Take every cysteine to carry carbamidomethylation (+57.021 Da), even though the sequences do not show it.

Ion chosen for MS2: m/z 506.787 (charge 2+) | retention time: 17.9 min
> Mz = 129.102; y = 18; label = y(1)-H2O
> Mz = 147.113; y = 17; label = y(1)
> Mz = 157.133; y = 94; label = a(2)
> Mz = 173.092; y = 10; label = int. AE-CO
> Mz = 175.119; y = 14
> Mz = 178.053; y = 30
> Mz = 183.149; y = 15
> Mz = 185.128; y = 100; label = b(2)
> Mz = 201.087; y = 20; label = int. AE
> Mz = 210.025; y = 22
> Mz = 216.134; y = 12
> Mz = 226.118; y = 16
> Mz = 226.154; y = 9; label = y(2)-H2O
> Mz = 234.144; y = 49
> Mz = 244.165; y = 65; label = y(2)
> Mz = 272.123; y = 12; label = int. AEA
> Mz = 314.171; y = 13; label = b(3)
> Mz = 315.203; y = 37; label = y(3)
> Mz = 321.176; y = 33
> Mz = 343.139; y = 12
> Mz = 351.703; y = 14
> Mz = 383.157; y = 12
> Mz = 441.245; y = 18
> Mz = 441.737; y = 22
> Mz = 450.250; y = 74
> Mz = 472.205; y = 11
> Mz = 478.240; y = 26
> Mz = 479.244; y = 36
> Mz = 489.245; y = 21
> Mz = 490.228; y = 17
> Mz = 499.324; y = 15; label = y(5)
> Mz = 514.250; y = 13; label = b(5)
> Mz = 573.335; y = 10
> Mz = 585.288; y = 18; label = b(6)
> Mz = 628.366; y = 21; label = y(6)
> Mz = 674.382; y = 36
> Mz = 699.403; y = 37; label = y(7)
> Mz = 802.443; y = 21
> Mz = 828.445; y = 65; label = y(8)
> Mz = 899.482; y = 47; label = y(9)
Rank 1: LAEAEALAPK, fair / LAEAEAIAPK, speculative
Observed mass: 1011.559 Da

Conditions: Recorded for this sample: material: biological traces on historical clothing; extract: SDS-PAGE single band, trypsin digest. Protease used: trypsin. Mass spectrometer: Orbitrap Astral.